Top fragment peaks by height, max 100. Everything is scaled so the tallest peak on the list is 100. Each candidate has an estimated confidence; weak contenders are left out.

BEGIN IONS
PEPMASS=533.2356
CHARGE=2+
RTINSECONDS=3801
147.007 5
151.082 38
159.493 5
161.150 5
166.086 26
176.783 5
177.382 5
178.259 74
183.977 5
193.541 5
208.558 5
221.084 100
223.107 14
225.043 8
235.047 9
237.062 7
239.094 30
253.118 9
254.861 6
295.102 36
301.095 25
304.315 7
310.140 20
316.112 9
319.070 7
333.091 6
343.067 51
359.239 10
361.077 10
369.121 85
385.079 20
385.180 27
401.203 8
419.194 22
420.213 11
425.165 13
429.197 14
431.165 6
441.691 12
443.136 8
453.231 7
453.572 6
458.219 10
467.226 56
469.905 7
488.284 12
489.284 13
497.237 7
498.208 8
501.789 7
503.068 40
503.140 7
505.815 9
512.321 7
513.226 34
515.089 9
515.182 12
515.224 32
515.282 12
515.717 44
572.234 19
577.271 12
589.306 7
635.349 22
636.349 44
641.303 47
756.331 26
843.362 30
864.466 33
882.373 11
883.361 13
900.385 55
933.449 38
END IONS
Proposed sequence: QHDLFDSGF (very high, 99%)
Molecular formula: C48H64N12O16; Calculated monoisotopic mass: 1064.4563 Da; Precursor mass error: +0.3 ppm; Intensity explained: 20%; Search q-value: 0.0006; Source protein: THO complex subunit 4 (ALYREF, Q86V81); Location: 88-96; Measured neutral mass: 1064.457 Da
What each peak is:
166.086 y1
223.107 y2
310.140 y3
425.165 y4
441.691 b8-H2O^2+
572.234 y5
641.303 b5
756.331 b6
843.362 b7
882.373 b8-H2O
883.361 b8-NH3
900.385 b8
Looks chimeric with: AEDLFEARI, charge 2, m/z 532.27; its peaks: b3 316.112, y3 359.239, b4 429.197, y4 488.284, y5 635.349

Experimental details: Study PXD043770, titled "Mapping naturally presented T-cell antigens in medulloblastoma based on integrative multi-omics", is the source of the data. The sample derives from Homo sapiens. Sample details: material: brain tumor tissue; clinical group: medulloblastoma; extract: HLA class I immunoprecipitation (W6/32). No protease step here; the peptides were measured undigested. The mass spectrometer used was Orbitrap Fusion Lumos, with CID as the fragmentation method.